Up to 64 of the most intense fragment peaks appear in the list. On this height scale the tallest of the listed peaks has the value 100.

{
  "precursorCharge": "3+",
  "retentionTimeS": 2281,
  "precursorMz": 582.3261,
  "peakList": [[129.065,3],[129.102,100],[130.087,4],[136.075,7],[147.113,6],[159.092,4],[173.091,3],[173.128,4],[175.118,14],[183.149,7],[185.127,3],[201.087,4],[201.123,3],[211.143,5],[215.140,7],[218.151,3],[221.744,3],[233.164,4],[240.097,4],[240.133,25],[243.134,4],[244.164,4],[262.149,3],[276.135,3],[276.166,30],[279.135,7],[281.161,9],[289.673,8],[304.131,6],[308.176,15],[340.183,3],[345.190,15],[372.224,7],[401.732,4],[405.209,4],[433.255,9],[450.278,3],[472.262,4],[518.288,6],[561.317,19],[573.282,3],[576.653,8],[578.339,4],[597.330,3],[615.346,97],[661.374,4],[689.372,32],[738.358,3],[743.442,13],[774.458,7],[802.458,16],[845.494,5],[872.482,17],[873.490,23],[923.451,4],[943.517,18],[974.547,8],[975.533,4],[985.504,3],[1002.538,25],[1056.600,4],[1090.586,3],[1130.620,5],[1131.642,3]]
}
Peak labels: 615.346 = y5, 689.372 = b5, 276.166 = y2, 1002.538 = b8, 873.490 = b7, 561.317 = b4, 943.517 = y8, 872.482 = y7, 802.458 = b6, 345.190 = b5++, 308.176 = y5++, 175.118 = y1, 743.442 = y6, 281.161 = b4++, 433.255 = b3, 576.653 = precursor-NH3+++, 974.547 = a8, 372.224 = y6++, 136.075 = immonium Y, 774.458 = a6, 215.140 = LE-CO internal, 183.149 = PL-CO internal, 518.288 = y4, 845.494 = a7, 1130.620 = b9, 211.143 = PL internal, 661.374 = a5, 1056.600 = y9, 401.732 = b6++, 472.262 = y8++, 243.134 = LE internal, 201.087 = AE internal, 405.209 = y3, 185.127 = LA internal, 985.504 = b8-NH3, 340.183 = PLE internal, 173.091 = AE-CO internal, 597.330 = y5-H2O
Best match: RYLQQLAEKPLETR - almost certain
Elemental formula: C77H129N23O23; Precursor mass error: -3.8 ppm; Share of listed intensity explained: 68%; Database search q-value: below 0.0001; Precursor neutral mass: 1743.956 Da

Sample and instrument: The origin of the sample is Homo sapiens. The sample: strain: HEK293; material: cell lysate; extract: GFP-Trap affinity pull-down. The enzyme used for digestion was trypsin. For these measurements the instrument was Q Exactive HF-X and fragmentation was done by HCD.